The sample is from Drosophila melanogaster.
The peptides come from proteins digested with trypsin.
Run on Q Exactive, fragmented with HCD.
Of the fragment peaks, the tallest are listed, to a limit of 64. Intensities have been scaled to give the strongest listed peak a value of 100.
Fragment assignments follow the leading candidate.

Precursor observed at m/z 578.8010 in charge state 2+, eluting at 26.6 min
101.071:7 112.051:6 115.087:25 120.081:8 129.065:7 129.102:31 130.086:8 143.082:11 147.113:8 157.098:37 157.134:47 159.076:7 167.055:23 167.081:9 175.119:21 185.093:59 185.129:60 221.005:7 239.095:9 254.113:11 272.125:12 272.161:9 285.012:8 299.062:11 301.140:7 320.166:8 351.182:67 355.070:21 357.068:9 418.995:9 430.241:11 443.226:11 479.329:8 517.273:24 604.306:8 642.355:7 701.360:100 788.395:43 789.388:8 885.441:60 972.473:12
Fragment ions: 175.119 y1; 430.241 y4; 517.273 y5; 604.306 y6; 701.360 y7; 351.182 y7²⁺; 788.395 y8; 885.441 y9; 443.226 y9²⁺; 972.473 y10; 185.129 b2; 272.161 b3; 157.134 a2; 157.098 internal SP-CO; 159.076 internal SA; 167.081 internal SP-H2O; 185.093 internal SP; 254.113 internal SPS-H2O; 272.125 internal SPS
Assignment: ALSPSPSSPSAR, probability 0.99
Mods: none
Chemical formula: C48H81N15O18
Calculated mass: 1155.5884 Da
Precursor mass error: -0.8 ppm
Intensity explained: 71%
Cleavages seen: 8 of 11
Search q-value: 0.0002
Observed mass: 1155.587 Da
Specificity: one end was not made by the enzyme
Residues the ladder does not order: A1-L2, P9-A11